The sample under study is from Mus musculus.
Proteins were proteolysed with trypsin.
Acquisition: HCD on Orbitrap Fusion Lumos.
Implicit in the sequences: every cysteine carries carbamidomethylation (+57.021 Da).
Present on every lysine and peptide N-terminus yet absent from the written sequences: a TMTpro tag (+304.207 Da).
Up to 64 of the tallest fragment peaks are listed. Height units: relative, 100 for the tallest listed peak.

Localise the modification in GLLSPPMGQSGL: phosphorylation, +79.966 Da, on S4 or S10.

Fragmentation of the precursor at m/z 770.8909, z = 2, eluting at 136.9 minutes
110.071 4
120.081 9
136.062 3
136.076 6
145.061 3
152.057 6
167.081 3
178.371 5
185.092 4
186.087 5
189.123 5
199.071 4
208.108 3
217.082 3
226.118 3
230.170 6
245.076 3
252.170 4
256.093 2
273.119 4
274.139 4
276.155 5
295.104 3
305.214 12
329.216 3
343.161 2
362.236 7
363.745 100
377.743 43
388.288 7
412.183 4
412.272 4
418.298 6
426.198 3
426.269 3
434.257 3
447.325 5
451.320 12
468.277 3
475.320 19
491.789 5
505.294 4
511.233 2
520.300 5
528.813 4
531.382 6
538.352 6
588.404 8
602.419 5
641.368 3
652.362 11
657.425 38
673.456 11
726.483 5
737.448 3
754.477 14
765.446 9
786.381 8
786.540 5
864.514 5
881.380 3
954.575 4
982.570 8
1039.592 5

S4 carries the modification: GLLS(+79.97)PPMGQSGL. Localization to S4 is in line with y3 at 276.155 and y8 at 786.381; localization to S10 is not.

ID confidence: 0.99
Assigned peaks:
- 657.425: b4-H3PO4
- 475.320: b2
- 754.477: b5-H3PO4
- 305.214: intact tag
- 588.404: b3
- 982.570: b7-H3PO4
- 786.381: y8
- 362.236: b1
- 276.155: y3
- 1039.592: b8-H3PO4
- 447.325: a2
- 189.123: y2
- 273.119: internal-GQS
- 511.233: internal-PPMGQ